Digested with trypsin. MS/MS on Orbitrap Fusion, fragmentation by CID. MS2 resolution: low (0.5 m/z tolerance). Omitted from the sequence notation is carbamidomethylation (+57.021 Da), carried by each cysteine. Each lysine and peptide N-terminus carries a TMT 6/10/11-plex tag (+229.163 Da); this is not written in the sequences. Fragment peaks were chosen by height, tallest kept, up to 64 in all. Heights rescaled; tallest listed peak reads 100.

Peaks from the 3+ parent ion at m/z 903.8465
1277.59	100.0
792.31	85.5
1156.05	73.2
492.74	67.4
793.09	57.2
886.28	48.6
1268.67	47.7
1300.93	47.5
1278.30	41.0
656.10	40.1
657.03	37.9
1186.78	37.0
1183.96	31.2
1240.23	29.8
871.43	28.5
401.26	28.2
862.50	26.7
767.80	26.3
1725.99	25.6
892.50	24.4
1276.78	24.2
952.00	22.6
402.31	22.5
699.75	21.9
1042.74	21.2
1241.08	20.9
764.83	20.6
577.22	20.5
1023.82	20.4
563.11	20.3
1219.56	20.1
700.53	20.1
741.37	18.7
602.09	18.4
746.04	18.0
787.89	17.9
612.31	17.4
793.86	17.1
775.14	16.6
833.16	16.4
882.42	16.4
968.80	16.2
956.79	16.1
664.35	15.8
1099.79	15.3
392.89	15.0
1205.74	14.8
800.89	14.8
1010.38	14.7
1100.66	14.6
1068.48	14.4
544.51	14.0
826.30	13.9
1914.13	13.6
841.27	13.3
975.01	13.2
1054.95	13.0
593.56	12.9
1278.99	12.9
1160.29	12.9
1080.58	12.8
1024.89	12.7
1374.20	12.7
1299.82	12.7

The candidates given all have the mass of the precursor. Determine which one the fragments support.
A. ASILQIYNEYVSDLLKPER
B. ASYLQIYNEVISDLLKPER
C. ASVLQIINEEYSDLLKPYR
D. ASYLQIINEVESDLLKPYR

B, which is ASYLQIYNEVISDLLKPER.

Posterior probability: 0.99
Fragment assignments:
m/z 401.26: y3+ +PER
m/z 871.43: y5+ +LK
m/z 492.74: y6++ +L
m/z 1099.79: y7+ +D
m/z 1186.78: y8+ +S
m/z 1299.82: y9+ +I
m/z 764.83: y11++ +EV
m/z 1023.82: y15++
m/z 1080.58: y16++ +L
m/z 775.14: y17+++ +Y
m/z 664.35: b4+
m/z 792.31: b5+ +Q
m/z 1068.48: b7+ +IY
m/z 656.10: b9++ +NE
m/z 1725.99: b13+
m/z 1268.67: b18++